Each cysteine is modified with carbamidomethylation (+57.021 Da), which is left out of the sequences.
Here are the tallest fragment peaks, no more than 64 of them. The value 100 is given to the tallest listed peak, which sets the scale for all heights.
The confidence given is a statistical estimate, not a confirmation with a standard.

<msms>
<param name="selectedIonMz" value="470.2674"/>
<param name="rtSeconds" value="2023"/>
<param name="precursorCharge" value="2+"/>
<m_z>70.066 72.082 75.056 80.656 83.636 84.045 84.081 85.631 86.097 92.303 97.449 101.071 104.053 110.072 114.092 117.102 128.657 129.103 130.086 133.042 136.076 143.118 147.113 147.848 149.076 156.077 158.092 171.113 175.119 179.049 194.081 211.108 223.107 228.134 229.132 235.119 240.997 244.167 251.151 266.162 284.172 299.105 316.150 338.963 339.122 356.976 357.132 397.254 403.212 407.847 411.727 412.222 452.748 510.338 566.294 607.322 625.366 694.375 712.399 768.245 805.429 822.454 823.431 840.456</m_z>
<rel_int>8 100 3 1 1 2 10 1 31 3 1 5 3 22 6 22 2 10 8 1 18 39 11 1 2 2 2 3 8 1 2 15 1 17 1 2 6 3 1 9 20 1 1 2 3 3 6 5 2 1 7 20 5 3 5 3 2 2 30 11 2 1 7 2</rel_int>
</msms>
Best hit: VQSDLLHK
P(correct): 0.99
Modifications: none
Error: +1.8 ppm
Explained intensity: 64%
Protein's organism: Mus musculus
Neutral mass: 938.520 Da
Residues whose order the peaks leave open: none
Fragment assignments: 72.082 -> imm(V), 84.045 -> imm(Q-NH3), 84.081 -> imm(K-NH3), 86.097 -> imm(L/I), 101.071 -> imm(Q), 110.072 -> imm(H), 129.103 -> y1-H2O, 130.086 -> y1-NH3, 147.113 -> y1, 211.108 -> b2-NH3, 228.134 -> b2, 251.151 -> internal LH, 266.162 -> y2-H2O, 284.172 -> y2, 316.150 -> internal SDL, 397.254 -> y3, 411.727 -> y7-H2O^2, 412.222 -> y7-NH3^2, 510.338 -> y4, 625.366 -> y5, 712.399 -> y6, 822.454 -> y7-H2O, 823.431 -> y7-NH3, 840.456 -> y7

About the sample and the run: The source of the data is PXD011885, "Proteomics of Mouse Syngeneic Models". This one is from Mus musculus. Experimental condition: strain: MC38; tumor type: colorectal cancer; extract: membrane-enriched fraction. Digestion of the proteins employed trypsin. Fragment spectra were generated by HCD and measured on Q Exactive.